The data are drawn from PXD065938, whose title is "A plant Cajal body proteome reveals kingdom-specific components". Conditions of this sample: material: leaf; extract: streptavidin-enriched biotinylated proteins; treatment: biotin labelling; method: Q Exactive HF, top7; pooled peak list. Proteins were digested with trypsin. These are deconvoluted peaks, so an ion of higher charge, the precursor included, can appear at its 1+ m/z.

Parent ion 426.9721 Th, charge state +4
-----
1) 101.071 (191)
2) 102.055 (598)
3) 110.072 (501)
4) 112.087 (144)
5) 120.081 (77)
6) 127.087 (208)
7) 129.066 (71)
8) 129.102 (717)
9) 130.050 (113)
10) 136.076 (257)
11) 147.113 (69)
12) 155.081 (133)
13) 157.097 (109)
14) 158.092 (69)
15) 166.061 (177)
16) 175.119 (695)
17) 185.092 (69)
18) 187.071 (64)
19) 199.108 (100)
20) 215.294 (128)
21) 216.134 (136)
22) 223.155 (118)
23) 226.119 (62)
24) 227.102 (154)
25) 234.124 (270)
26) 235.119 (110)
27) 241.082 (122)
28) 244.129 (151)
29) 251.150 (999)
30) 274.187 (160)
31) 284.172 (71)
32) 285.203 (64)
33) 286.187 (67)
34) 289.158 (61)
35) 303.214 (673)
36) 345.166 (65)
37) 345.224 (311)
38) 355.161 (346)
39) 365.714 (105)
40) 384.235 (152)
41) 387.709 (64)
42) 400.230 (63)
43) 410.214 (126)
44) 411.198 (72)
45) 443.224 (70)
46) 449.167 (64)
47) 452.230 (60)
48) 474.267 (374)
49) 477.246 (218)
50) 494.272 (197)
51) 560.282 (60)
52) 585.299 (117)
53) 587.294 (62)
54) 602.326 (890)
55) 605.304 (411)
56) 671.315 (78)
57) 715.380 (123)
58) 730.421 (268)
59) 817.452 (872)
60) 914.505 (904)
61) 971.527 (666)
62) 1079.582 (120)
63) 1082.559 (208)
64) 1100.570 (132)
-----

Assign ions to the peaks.
175.12 y1, 274.19 y2, 345.22 y3, 474.27 y4, 602.33 y5, 730.42 y6, 365.71 y6^2, 817.45 y7, 914.51 y8, 971.53 y9, 1100.57 y10, 410.21 y11^3, 251.15 b2, 477.25 b4, 605.30 b5, 158.09 y1-NH3, 585.30 y5-NH3, 1082.56 y10-H2O, 587.29 b5-H2O, 223.16 a2, 127.09 internal-GP-CO, 155.08 internal-GP, 157.10 internal-PS-CO, 185.09 internal-PS, 187.07 internal-EG, 199.11 internal-PE-CO, 216.13 internal-SK, 227.10 internal-PE, 235.12 internal-HP, 355.16 internal-PEQ, 101.07 imm(Q), 102.06 imm(E), 110.07 imm(H), 112.09 imm(R-NH3)

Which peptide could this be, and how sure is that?
1) LHPEQEGPSKQEAVR, very high